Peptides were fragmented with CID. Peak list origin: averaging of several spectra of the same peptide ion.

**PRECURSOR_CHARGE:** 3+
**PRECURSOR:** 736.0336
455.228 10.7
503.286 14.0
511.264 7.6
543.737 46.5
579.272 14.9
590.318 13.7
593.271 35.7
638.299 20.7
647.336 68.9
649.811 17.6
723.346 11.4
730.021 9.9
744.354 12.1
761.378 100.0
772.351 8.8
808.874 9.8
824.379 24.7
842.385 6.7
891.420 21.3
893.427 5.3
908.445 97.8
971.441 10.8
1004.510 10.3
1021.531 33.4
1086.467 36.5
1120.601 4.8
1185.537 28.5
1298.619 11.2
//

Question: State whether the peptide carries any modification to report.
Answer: Yes. On the peptide: carbamidomethylation on C6.

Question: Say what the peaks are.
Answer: y4 (503.286) | y5 +S (590.318) | y6 +G (647.336) | y7 +N (761.378) | y8 +F (908.445) | y9 +L (1021.531) | y9++ (511.264) | y10 +V (1120.601) | b6 (638.299) | b7 +W (824.379) | b8 +F (971.441) | b9 +D (1086.467) | b9++ (543.737) | b10 +V (1185.537) | b10++ (593.271) | b11 +L (1298.619) | b11++ (649.811) | b12++ +F (723.346) | b14++ +NG (808.874) | y7-NH3 (744.354) | y8-NH3 (891.420) | y9-NH3 (1004.510) | parent-H2O+++ (730.021)

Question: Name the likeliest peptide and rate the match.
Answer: VHGLAC(cam)WFDVLFNGSTVQR - near certain, 99%

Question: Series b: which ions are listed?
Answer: b6, b7, b8, b9, b10, b11, b12 and b14.

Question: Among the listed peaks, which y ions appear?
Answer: y4, y5, y6, y7, y8, y9 and y10.

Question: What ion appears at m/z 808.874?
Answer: m/z 808.874 is labelled b14++, which refers to the first 14 residues (VHGLACWFDVLFNG), charge 2+.

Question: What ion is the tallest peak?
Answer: m/z 761.378 is due to y7, that is, the last 7 residues (NGSTVQR), charge 1+.